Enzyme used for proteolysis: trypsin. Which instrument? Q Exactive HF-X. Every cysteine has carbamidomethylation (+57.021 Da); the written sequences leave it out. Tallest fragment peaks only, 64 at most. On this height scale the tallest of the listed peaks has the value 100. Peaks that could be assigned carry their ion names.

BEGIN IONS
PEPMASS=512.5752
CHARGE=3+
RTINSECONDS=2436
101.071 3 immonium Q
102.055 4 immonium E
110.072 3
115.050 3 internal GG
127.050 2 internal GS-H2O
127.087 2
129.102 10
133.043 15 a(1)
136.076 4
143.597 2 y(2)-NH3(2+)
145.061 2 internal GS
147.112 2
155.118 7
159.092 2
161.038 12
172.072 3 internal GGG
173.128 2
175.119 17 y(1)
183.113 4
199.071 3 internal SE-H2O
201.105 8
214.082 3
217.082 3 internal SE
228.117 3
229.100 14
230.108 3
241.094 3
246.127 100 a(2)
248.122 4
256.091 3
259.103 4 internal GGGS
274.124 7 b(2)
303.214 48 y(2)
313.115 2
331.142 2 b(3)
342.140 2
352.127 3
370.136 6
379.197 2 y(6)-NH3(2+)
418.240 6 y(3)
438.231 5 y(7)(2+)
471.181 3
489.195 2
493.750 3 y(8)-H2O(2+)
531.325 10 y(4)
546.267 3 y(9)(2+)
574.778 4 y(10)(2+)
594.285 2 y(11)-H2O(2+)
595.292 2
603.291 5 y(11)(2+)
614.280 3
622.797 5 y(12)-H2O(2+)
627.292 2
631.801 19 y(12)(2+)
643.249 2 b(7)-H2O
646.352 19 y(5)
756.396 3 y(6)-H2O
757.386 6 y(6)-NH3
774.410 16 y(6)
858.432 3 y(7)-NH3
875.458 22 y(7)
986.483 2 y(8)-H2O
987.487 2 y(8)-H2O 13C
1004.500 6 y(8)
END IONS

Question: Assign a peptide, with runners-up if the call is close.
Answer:
  CIGGGSETQDLDKR, probability 0.99